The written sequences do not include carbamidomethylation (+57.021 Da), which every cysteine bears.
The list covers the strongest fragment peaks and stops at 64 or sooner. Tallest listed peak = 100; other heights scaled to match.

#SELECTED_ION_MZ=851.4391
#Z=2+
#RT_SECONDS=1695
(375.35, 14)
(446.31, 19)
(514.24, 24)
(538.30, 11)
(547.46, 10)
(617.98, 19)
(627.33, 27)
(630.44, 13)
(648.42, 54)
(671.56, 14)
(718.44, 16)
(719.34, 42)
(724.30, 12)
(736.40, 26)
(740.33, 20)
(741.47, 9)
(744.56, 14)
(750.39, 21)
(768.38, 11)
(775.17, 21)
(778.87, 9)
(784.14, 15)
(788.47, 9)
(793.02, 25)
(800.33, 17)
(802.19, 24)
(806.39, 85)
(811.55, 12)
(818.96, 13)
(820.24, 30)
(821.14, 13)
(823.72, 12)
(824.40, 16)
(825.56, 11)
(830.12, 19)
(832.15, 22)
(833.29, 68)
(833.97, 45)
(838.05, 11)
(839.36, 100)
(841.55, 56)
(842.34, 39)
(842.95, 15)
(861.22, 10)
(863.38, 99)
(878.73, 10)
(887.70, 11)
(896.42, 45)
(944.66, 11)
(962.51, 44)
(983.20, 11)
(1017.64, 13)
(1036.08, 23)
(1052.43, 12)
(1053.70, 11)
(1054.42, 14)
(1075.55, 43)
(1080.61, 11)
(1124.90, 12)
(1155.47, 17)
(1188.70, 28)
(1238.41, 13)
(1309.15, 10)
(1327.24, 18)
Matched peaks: 446.31 = y4, 648.42 = y6, 719.34 = y7, 806.39 = y8, 863.38 = y9, 962.51 = y10, 1075.55 = y11, 538.30 = y11(2+), 1188.70 = y12, 750.39 = y15(2+), 514.24 = b5, 627.33 = b6, 740.33 = b7, 839.36 = b8, 896.42 = b9, 1054.42 = b11, 1155.47 = b12, 741.47 = b7 isotope
Best hit: SDPDVIIVGSATTAEAR [99%]
Precursor mass error: +3.3 ppm
Matched intensity: 46%
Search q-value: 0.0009
Species: Lactiplantibacillus plantarum

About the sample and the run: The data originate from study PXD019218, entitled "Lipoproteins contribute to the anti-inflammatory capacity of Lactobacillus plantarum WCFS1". This one is from Lactiplantibacillus plantarum WCFS1. Sample conditions: strain: WCFS1; material: culture supernatant proteins; medium: chemically defined medium; extract: TCA precipitation, SDS-PAGE gel slices; genotype: lgt deletion mutant; fraction: gel slice 5. Proteolysis was carried out with trypsin. Measured on LTQ Orbitrap (CID). Fragment m/z values are accurate only to about 0.5.